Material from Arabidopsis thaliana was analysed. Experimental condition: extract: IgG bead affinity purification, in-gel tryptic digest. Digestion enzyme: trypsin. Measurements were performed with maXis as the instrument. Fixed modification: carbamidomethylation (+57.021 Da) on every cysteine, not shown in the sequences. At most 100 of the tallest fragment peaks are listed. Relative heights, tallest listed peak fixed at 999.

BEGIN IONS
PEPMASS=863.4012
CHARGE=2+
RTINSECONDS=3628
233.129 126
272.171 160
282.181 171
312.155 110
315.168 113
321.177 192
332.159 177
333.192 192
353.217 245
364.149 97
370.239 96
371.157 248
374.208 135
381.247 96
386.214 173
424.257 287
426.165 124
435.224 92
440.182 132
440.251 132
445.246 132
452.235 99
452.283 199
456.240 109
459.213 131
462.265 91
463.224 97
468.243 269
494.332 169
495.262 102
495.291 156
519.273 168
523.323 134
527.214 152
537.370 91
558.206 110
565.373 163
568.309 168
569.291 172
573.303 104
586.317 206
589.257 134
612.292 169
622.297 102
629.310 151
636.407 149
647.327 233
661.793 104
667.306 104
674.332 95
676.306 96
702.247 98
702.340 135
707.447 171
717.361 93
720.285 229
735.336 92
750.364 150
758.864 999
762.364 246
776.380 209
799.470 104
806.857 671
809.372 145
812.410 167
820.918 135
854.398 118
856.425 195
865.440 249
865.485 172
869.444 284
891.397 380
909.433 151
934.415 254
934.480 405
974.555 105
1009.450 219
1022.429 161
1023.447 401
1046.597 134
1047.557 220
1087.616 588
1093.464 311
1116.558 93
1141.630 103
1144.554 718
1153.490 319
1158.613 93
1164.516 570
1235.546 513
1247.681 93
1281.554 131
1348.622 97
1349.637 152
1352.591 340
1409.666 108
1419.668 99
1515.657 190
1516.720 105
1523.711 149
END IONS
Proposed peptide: LPYAQEDFDQWWK
Chance of being right: 99%
Calculated mass: 1724.7835 Da | Precursor mass error: +2.5 ppm | Share of listed intensity explained: 17% | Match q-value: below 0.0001 | Measured neutral mass: 1724.788 Da
Peak annotations:
333.192: y(2)
374.208: b(3)
445.246: b(4)
519.273: y(3)
573.303: b(5)
647.327: y(4)
702.340: b(6)
762.364: y(5)
806.857: y(12) 2+
854.398: prec-H2O 2+
909.433: y(6)
1153.490: y(8)
1281.554: y(9)
1352.591: y(10)
1515.657: y(11)